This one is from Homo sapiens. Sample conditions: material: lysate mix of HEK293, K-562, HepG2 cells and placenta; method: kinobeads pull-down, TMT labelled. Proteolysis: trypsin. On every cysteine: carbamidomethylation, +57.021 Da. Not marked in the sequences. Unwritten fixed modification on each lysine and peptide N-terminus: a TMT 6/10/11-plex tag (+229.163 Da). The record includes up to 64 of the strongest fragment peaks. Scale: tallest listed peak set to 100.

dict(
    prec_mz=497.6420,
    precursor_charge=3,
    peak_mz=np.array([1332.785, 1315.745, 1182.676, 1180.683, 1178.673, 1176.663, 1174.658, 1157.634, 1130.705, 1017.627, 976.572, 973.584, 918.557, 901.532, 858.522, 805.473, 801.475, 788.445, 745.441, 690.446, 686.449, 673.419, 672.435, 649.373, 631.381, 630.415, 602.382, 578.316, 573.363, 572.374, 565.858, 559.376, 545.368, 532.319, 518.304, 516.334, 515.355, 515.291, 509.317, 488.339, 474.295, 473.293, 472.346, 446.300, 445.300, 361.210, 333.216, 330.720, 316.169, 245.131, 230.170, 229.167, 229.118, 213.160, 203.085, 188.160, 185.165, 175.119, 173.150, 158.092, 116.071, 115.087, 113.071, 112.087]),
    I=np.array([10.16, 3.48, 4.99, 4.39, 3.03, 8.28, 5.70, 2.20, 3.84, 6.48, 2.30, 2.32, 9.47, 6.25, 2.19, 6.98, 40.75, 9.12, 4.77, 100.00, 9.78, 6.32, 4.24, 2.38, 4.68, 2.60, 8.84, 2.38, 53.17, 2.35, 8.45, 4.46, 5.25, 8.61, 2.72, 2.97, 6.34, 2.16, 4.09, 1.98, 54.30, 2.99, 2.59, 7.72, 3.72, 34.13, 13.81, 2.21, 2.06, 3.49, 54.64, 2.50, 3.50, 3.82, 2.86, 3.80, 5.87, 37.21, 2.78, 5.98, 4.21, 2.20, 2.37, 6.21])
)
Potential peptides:
- MLVIDASKR - confident, 99%
Mods: only the fixed ones; Chemical formula: C60[13C]8H121N15[15N]2O17S; Error: -1.0 ppm; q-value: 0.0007; Protein match: Mitogen-activated protein kinase 8 (MAPK8, P45983); Protein's organism: Homo sapiens; Neutral mass: 1489.904 Da; Stretches of unproven order: A6-K8
Peak annotations:
imm R-NH3 112.087
y1-NH3 158.092
y1 175.119
int LV-CO 185.165
int LV 213.160
int ID 229.118
whole tag 230.170
a1 333.216
b1 361.210
int SK 445.300
a2 446.300
b2 474.295
y7^2 509.317
y2-NH3 515.355
int ASK 516.334
a3 545.368
y8^2 565.858
b3 573.363
y3-NH3 602.382
y4-H2O 672.435
y4-NH3 673.419
b4 686.449
y4 690.446
y5-NH3 788.445
b5 801.475
y5 805.473
y6-NH3 901.532
y6 918.557
y7 1017.627
y8 1130.705